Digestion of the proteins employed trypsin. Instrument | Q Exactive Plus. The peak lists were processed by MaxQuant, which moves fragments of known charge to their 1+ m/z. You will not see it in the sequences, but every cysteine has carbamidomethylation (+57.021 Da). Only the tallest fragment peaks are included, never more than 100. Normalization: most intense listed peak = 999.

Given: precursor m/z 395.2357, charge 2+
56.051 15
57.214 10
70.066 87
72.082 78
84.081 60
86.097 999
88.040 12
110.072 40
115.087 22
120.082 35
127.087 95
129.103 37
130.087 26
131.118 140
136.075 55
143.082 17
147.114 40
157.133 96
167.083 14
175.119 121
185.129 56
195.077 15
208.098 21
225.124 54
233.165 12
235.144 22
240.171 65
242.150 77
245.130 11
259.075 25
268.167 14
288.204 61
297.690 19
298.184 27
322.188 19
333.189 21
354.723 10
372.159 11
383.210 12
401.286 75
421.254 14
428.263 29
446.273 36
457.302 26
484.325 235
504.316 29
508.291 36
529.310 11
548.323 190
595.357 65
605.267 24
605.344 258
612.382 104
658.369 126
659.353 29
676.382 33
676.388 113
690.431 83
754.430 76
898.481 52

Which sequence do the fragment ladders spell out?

The precursor at m/z 395.2357 with charge 2+ has a neutral mass of 788.457 Da.

Start at 19.018 (water plus a proton) and follow the y series from the C-terminus:
y1 175.119: +156.101 = R
y2 322.188: +147.069 = F
y3 421.254: +99.066 = V
y4 508.291: +87.037 = S
y5 605.344: +97.053 = P
y6 676.382: +71.038 = A
From: last y ion; to: whole peptide (MH+); difference: 113.08 = L/I

The assignment is IAPSVFR, and calculation gives its mass as 788.454 Da. Telling L from I takes more than these masses.

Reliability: 0.98
Annotation:
| m/z | ion |
|---|---|
| 175.119 | y1 |
| 322.188 | y2 |
| 421.254 | y3 |
| 508.291 | y4 |
| 605.344 | y5 |
| 676.382 | y6 |
| 185.129 | b2 |
| 658.369 | y6-H2O |
| 659.353 | y6-NH3 |
| 157.133 | a2 |
| 70.066 | imm(P) |
| 72.082 | imm(V) |
| 86.097 | imm(L/I) |
| 120.082 | imm(F) |